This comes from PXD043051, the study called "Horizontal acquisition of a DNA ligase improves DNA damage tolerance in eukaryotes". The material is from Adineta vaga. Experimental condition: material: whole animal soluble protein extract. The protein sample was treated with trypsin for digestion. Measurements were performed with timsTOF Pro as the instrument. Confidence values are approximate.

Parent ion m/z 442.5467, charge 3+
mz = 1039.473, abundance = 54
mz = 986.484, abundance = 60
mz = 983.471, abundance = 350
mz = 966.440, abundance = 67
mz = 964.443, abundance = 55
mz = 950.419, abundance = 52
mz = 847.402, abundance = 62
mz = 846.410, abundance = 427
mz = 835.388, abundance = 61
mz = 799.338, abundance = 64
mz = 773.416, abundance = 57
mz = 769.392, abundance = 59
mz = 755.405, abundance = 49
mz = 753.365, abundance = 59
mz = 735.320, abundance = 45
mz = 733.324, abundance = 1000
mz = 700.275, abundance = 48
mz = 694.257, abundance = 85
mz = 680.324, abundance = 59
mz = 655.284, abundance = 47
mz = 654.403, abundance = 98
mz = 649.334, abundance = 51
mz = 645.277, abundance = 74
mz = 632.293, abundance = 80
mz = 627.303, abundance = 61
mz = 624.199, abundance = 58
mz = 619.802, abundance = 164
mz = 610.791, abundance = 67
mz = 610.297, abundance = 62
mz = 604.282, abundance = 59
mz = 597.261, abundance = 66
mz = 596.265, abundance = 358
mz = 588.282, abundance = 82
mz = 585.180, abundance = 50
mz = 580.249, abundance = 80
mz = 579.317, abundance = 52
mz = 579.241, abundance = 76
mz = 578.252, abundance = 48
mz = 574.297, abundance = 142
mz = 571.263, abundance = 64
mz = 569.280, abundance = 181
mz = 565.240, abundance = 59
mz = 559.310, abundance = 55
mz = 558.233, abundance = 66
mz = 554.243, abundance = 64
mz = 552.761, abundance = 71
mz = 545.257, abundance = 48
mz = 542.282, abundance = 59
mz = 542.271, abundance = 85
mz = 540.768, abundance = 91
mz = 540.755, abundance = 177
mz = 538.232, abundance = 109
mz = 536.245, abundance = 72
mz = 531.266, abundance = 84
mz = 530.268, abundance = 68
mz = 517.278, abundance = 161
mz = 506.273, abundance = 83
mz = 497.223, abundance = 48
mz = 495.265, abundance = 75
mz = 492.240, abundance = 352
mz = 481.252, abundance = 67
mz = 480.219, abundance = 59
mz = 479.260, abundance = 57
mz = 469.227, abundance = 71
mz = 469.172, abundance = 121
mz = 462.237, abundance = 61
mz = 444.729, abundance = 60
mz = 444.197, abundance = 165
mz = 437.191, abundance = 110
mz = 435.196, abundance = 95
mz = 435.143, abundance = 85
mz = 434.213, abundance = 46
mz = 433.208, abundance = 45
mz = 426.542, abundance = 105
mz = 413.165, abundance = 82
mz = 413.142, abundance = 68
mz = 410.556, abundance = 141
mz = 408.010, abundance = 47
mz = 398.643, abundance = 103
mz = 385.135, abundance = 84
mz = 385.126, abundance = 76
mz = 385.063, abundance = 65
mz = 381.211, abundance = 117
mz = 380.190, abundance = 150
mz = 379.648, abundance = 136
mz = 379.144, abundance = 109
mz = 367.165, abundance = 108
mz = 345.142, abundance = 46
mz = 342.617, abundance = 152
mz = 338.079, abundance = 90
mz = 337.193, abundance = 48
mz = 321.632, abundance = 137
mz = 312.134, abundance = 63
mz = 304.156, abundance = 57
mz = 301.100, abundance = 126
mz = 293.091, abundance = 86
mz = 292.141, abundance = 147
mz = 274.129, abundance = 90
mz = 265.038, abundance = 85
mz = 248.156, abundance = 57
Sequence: STGPHLHYEER (firm, 99%)
Modifications: none; Theoretical neutral mass: 1324.6160 Da; Precursor mass error: +1.7 ppm; Share of listed intensity explained: 35%; Backbone bonds with an ion: 9 of 10; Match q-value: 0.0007; Residues whose order the peaks leave open: E10-R11
Fragment ions: int GPH 292.141; y2 304.156; y5(2+) 367.165; y3 433.208; b5 480.219; y7(2+) 492.240; y8(2+) 540.768; y9(2+) 569.280; y4-18 578.252; y4-17 579.241; y4 596.265; y10-18(2+) 610.791; y10(2+) 619.802; y5 733.324; y6 846.410; y7-17 966.440; y7 983.471